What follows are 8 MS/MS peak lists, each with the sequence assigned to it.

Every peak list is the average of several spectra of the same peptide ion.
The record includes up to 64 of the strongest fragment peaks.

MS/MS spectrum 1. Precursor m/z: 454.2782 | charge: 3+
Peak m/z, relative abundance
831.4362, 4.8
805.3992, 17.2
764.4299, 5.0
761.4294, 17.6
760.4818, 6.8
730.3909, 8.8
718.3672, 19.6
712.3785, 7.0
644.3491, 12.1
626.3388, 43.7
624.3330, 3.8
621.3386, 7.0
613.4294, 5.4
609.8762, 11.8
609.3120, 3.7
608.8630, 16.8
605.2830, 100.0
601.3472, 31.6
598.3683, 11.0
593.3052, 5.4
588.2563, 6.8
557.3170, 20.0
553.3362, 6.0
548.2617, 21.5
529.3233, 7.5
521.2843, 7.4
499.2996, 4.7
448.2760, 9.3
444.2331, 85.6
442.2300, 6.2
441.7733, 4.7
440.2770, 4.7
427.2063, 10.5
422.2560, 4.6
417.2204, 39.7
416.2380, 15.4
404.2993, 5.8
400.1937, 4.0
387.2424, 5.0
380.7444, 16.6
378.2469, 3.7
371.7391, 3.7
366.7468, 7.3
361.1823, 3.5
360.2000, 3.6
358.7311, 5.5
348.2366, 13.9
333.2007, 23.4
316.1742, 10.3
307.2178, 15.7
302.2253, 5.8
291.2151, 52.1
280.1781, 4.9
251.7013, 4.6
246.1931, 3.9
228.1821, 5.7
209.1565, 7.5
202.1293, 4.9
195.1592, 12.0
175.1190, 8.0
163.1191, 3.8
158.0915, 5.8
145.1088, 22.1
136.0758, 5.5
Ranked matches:
#1 (itraq4)-K(itraq4)LTEFYK(itraq4): 99%
Theoretical neutral mass: 1359.8128 Da
Annotated peaks: y1 = 291.2151; y3 = 601.3472; y4 = 730.3909; y5 = 831.4362; b1++ = 209.1565; b4 = 760.4818; b4++ = 380.7444; y4-H2O = 712.3785; b3-H2O = 613.4294; b3-H2O++ = 307.2178; b4-H2O++ = 371.7391; precursor-H2O+++ = 448.2760; Y immonium = 136.0758; cleaved tag = 145.1088

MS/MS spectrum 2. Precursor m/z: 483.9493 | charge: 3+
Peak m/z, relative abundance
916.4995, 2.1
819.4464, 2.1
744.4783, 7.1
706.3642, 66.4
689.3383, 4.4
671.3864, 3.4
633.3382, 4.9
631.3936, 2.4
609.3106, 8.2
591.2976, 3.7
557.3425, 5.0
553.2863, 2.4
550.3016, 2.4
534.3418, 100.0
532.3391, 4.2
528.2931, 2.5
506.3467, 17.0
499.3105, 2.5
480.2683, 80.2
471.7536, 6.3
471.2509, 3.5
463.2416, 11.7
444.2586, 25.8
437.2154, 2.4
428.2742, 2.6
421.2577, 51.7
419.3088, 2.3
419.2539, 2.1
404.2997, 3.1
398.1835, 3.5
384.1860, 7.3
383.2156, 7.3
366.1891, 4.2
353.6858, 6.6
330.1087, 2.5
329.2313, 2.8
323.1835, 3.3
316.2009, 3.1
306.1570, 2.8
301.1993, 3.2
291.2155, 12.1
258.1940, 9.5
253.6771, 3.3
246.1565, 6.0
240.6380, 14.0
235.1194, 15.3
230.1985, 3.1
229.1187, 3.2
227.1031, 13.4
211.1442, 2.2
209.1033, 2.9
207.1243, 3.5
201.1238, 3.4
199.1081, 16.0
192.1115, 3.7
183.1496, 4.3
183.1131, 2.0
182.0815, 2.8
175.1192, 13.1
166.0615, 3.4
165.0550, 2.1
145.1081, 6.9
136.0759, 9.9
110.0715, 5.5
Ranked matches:
#1 (itraq4)-IYIPLPEPHAR: 99%
Theoretical neutral mass: 1448.8262 Da
Annotated peaks: y1 = 175.1192; y2 = 246.1565; y3 = 383.2156; y3++ = 192.1115; y4 = 480.2683; y4++ = 240.6380; y5 = 609.3106; y6 = 706.3642; y6++ = 353.6858; y7 = 819.4464; y8 = 916.4995; b1 = 258.1940; b2 = 421.2577; b3 = 534.3418; b4 = 631.3936; b5 = 744.4783; y3-NH3 = 366.1891; y4-NH3 = 463.2416; y5-H2O = 591.2976; y6-NH3 = 689.3383; a1 = 230.1985; a3 = 506.3467; IP-CO internal = 183.1496; PE-CO internal = 199.1081; PH-CO internal = 207.1243; HA internal = 209.1033; IP internal = 211.1442; PE internal = 227.1031; PH internal = 235.1194; PHA internal = 306.1570; H immonium = 110.0715; Y immonium = 136.0759; cleaved tag = 145.1081

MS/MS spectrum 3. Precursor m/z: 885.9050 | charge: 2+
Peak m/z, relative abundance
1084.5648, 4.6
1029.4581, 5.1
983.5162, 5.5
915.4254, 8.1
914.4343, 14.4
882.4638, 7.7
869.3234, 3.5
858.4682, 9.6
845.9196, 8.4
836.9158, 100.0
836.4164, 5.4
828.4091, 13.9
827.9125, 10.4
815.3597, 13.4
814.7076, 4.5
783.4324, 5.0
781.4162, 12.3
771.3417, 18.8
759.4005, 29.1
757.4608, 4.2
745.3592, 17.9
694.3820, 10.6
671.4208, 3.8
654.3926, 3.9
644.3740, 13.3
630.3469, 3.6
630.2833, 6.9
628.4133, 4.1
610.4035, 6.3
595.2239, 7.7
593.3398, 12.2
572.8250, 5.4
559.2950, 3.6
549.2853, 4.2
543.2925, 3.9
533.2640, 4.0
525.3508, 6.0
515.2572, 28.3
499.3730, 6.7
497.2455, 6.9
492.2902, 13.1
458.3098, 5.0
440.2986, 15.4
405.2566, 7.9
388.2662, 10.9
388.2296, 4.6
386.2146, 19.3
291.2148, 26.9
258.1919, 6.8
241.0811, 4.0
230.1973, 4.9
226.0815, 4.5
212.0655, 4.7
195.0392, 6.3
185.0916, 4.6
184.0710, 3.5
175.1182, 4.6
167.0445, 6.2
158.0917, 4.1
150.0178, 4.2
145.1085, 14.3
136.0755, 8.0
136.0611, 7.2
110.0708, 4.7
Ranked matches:
#1 (itraq4)-LLSGEDVGQDEGAT(ph)R: 99%
Theoretical neutral mass: 1769.7955 Da
Annotated peaks: y1 = 175.1182; b1 = 258.1919; b3 = 458.3098; b5 = 644.3740; b6 = 759.4005; b7 = 858.4682; y1-NH3 = 158.0917; y4-H3PO4 = 386.2146; y5-H3PO4 = 515.2572; y5-H2O = 595.2239; y6-H3PO4 = 630.2833; y8-H3PO4 = 815.3597; y9-H3PO4 = 914.4343; y10-H3PO4 = 1029.4581; b3-H2O = 440.2986; a1 = 230.1973; precursor-H3PO4++ = 836.9158; cleaved tag = 145.1085; y9-H3PO4 iso1 = 915.4254

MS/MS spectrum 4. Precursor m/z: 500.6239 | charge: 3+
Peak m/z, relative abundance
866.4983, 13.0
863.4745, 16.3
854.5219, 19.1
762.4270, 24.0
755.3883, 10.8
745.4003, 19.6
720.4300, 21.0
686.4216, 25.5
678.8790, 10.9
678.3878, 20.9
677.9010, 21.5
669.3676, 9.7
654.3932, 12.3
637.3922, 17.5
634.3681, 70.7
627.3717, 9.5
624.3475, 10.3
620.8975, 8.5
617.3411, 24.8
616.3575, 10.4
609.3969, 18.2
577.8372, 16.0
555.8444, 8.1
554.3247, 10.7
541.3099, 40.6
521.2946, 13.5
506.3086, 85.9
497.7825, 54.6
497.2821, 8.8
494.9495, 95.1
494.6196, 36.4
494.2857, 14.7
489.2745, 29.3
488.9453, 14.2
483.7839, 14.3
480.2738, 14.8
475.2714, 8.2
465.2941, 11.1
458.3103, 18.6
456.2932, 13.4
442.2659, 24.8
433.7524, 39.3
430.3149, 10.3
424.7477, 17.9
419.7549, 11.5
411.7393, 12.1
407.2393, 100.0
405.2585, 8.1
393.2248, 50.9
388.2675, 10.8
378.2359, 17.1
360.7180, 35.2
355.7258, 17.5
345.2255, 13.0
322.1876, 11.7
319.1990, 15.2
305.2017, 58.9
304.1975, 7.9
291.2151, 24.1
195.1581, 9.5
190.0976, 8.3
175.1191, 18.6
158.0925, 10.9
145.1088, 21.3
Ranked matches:
#1 (itraq4)-K(itraq4)GYTQQLAFR: 99%
Theoretical neutral mass: 1498.8500 Da
Annotated peaks: y1 = 175.1191; y2 = 322.1876; y3 = 393.2248; y4 = 506.3086; y5 = 634.3681; y6 = 762.4270; y7 = 863.4745; b3 = 637.3922; b3++ = 319.1990; b5 = 866.4983; b5++ = 433.7524; b6++ = 497.7825; b7++ = 554.3247; y1-NH3 = 158.0925; y5-NH3 = 617.3411; y6-NH3 = 745.4003; b4-H2O = 720.4300; b4-H2O++ = 360.7180; b5-H2O++ = 424.7477; a3 = 609.3969; precursor-H2O+++ = 494.6196; precursor-NH3+++ = 494.9495; cleaved tag = 145.1088

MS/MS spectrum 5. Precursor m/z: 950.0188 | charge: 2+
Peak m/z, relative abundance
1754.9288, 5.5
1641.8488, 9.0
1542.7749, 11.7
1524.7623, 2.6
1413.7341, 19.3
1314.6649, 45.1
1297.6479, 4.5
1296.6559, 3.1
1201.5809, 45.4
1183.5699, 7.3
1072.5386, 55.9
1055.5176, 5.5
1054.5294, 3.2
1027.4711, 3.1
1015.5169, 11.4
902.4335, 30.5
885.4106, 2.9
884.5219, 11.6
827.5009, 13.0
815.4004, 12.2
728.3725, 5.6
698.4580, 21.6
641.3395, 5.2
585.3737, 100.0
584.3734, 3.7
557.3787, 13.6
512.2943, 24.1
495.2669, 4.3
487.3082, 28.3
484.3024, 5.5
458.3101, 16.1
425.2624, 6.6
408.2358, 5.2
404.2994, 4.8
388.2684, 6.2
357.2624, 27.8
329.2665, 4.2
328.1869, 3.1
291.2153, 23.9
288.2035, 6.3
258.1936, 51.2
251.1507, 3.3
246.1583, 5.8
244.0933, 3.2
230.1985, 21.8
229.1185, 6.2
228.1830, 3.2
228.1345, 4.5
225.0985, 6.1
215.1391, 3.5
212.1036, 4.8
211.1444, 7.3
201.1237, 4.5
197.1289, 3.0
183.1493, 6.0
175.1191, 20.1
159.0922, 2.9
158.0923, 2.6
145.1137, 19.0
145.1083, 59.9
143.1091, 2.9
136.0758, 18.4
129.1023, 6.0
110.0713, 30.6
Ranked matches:
#1 (itraq4)-IVEVIEGLSSSESHIR: 99%
Theoretical neutral mass: 1898.0231 Da
Annotated peaks: y1 = 175.1191; y2 = 288.2035; y3 = 425.2624; y4 = 512.2943; y5 = 641.3395; y6 = 728.3725; y7 = 815.4004; y8 = 902.4335; y9 = 1015.5169; y10 = 1072.5386; y11 = 1201.5809; y12 = 1314.6649; y13 = 1413.7341; y14 = 1542.7749; y15 = 1641.8488; b1 = 258.1936; b2 = 357.2624; b4 = 585.3737; b5 = 698.4580; b6 = 827.5009; b7 = 884.5219; y1-NH3 = 158.0923; y3-NH3 = 408.2358; y4-NH3 = 495.2669; y8-NH3 = 885.4106; y10-H2O = 1054.5294; y10-NH3 = 1055.5176; y11-H2O = 1183.5699; y12-H2O = 1296.6559; y12-NH3 = 1297.6479; y14-H2O = 1524.7623; a1 = 230.1985; a2 = 329.2665; a3 = 458.3101; a4 = 557.3787; LS internal = 201.1237; SH internal = 225.0985; VE internal = 229.1185; HI internal = 251.1507; VEV internal = 328.1869; H immonium = 110.0713; cleaved tag = 145.1083

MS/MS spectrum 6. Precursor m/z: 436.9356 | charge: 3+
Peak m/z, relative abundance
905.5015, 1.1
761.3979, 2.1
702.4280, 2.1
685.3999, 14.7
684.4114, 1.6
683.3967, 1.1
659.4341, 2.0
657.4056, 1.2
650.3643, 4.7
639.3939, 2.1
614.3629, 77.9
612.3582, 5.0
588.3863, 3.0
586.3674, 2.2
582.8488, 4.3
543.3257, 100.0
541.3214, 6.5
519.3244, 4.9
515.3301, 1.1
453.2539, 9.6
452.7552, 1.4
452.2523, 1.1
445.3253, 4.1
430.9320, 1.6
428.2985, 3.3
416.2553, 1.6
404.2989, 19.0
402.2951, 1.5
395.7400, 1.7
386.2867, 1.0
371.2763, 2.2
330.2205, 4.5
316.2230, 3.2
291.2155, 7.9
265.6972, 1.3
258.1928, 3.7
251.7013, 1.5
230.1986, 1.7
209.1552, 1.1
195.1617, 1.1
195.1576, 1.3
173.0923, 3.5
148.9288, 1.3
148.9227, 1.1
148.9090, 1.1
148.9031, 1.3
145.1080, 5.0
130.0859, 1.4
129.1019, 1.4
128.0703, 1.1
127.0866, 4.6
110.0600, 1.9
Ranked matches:
#1 (itraq4)-K(itraq4)LEMDLK(itraq4): 99%
Theoretical neutral mass: 1307.7848 Da
Annotated peaks: y1 = 291.2155; y2 = 404.2989; y3 = 519.3244; y4 = 650.3643; b1++ = 209.1552; b2++ = 265.6972; b3 = 659.4341; b3++ = 330.2205; b4++ = 395.7400; b5 = 905.5015; b5++ = 453.2539; y2-H2O = 386.2867; y5-H2O = 761.3979; precursor-H2O+++ = 430.9320; cleaved tag = 145.1080

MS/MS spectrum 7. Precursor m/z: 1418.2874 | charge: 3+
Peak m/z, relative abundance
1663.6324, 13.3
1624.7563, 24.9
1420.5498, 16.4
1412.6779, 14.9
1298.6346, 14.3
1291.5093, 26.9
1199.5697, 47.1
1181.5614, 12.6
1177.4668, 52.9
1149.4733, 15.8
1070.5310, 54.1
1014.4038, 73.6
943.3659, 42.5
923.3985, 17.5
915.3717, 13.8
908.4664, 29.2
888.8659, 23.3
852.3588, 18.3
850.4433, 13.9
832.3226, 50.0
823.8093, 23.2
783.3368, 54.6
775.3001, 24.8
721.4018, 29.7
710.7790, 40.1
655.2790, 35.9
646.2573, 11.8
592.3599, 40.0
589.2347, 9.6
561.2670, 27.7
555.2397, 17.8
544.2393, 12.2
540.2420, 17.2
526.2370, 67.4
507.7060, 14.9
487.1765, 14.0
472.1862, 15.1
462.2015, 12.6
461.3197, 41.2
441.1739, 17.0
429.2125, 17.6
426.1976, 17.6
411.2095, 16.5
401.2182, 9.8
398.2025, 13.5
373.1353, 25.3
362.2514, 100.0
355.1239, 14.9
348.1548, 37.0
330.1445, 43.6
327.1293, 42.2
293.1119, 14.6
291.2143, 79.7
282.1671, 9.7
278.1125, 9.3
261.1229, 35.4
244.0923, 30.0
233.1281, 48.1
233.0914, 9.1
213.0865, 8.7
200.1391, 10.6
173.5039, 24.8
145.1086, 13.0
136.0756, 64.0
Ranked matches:
#1 (itraq4)-HEDEQC(cam)AYNEENIYEPYSVNPDNVEYGEEMVAK(itraq4): 99%
Theoretical neutral mass: 4251.8405 Da
Annotated peaks: y1 = 291.2143; y2 = 362.2514; y3 = 461.3197; y4 = 592.3599; y5 = 721.4018; y6 = 850.4433; y8 = 1070.5310; y9 = 1199.5697; y10 = 1298.6346; y11 = 1412.6779; y13 = 1624.7563; b1 = 282.1671; b2 = 411.2095; b3 = 526.2370; b4 = 655.2790; b5 = 783.3368; b6 = 943.3659; b6++ = 472.1862; b7 = 1014.4038; b7++ = 507.7060; b8 = 1177.4668; b8++ = 589.2347; b9 = 1291.5093; b9++ = 646.2573; b10 = 1420.5498; b10++ = 710.7790; b11++ = 775.3001; b12 = 1663.6324; b12++ = 832.3226; b13++ = 888.8659; y9-H2O = 1181.5614; b12-NH3++ = 823.8093; a6 = 915.3717; a8 = 1149.4733; PD internal = 213.0865; PY-CO internal = 233.1281; NE internal = 244.0923; PY internal = 261.1229; YN internal = 278.1125; YE internal = 293.1119; NPD internal = 327.1293; PYS-H2O internal = 330.1445; PYS internal = 348.1548; DEQ-H2O internal = 355.1239; DEQ internal = 373.1353; SVNP internal = 398.2025; VNPD internal = 426.1976; NPDN internal = 441.1739; NEEN internal = 487.1765; PDNVE internal = 555.2397; PYSVN internal = 561.2670; Y immonium = 136.0756; cleaved tag = 145.1086

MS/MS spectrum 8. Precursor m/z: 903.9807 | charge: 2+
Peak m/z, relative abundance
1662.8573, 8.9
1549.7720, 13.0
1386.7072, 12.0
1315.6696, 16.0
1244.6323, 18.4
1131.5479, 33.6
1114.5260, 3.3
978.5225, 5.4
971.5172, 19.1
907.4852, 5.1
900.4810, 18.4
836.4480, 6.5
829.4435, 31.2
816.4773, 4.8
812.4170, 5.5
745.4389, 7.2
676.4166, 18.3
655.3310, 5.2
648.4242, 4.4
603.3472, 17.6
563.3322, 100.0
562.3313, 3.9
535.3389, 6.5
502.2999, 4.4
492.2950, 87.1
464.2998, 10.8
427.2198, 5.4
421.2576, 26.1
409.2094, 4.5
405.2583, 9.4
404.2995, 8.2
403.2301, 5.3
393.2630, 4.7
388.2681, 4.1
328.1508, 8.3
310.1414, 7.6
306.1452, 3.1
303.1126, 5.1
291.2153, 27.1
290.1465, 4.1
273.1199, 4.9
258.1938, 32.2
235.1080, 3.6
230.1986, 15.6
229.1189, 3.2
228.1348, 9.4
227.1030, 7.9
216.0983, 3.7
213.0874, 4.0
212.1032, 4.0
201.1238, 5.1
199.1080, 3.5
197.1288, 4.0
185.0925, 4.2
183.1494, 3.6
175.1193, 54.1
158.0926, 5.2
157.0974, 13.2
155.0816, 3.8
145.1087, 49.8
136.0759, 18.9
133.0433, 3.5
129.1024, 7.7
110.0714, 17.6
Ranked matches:
#1 (itraq4)-LYAAIC(cam)AAPETVLDR: 99%
Theoretical neutral mass: 1805.9468 Da
Annotated peaks: y1 = 175.1193; y2 = 290.1465; y3 = 403.2301; y4 = 502.2999; y5 = 603.3472; y7 = 829.4435; y8 = 900.4810; y9 = 971.5172; y10 = 1131.5479; y11 = 1244.6323; y12 = 1315.6696; y13 = 1386.7072; y14 = 1549.7720; b1 = 258.1938; b2 = 421.2576; b3 = 492.2950; b4 = 563.3322; b5 = 676.4166; b6 = 836.4480; b7 = 907.4852; b8 = 978.5225; y1-NH3 = 158.0926; y2-NH3 = 273.1199; y7-NH3 = 812.4170; y10-NH3 = 1114.5260; a1 = 230.1986; a2 = 393.2630; a3 = 464.2998; a4 = 535.3389; a5 = 648.4242; PE-CO internal = 199.1080; TV internal = 201.1238; PE internal = 227.1030; LD internal = 229.1189; YA internal = 235.1080; C(cam)AA internal = 303.1126; YAA internal = 306.1452; PET-H2O internal = 310.1414; PET internal = 328.1508; PETV internal = 427.2198; PETVLD internal = 655.3310; C(cam) immonium = 133.0433; Y immonium = 136.0759; cleaved tag = 145.1087

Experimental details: The sample analysed here came from Plasmodium falciparum. These are HCD spectra.